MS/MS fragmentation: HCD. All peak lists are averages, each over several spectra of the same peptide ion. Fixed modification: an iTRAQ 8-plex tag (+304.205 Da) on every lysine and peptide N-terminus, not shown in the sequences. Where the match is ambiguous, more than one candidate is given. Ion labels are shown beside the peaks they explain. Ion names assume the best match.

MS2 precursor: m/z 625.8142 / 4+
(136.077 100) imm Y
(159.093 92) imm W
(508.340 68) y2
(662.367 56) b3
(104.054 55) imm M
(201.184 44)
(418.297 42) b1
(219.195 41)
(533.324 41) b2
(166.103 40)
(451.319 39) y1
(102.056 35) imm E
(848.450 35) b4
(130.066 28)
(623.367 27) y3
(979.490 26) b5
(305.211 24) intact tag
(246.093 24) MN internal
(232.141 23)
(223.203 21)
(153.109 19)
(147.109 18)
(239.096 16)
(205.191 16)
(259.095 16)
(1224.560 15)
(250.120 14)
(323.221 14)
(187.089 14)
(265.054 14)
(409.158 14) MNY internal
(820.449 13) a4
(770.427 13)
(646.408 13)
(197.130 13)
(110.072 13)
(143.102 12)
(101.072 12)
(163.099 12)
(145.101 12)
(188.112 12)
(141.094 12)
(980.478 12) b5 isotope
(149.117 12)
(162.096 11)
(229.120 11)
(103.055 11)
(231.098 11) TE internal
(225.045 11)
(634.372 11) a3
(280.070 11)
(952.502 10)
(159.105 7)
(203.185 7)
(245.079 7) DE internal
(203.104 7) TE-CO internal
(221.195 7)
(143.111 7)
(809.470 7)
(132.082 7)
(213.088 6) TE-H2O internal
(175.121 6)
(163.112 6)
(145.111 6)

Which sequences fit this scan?
* IDEWMMNYLTEFDGK (prob. 0.99)

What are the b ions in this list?
b1, b2, b3, b4 and b5.

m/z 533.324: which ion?
The peak at m/z 533.324 is assigned to b2, which represents the first 2 residues (ID), charge 1+.